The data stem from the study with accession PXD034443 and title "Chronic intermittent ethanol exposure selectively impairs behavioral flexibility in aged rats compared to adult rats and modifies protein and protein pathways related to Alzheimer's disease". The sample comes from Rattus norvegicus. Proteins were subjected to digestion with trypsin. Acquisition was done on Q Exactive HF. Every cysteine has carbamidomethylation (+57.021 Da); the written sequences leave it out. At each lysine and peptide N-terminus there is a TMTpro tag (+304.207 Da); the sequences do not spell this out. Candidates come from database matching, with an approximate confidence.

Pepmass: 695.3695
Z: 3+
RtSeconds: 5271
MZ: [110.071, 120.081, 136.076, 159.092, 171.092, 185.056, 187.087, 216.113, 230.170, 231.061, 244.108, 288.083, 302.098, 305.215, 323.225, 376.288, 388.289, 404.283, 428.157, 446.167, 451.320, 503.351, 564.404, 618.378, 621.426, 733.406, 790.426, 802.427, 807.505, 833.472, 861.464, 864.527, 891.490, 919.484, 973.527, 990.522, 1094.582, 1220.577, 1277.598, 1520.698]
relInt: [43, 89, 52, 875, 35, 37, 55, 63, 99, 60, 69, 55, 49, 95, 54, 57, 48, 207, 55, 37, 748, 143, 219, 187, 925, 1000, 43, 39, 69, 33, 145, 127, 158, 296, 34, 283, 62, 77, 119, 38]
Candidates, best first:
1. VVDDWAN[Deamidated]DGWGLK (good, 95%)
Modifications: deamidation on N7
Elemental formula: C83[13C]14H144N18[15N]4O28
Precursor mass error: -0.2 ppm
Intensity explained: 87%
Assignments: 159.092 immonium W; 216.113 GW-CO internal; 231.061 DD internal; 244.108 GW internal; 288.083 N[Deamidated]DG internal; 302.098 AN[Deamidated]D internal; 305.215 whole tag; 376.288 a1; 404.283 b1; 451.320 y1; 503.351 b2; 564.404 y2; 618.378 b3; 621.426 y3; 733.406 b4; 807.505 y4; 864.527 y5; 891.490 a5; 919.484 b5; 990.522 b6; 1094.582 y7; 1220.577 b8; 1277.598 b9; 1520.698 b11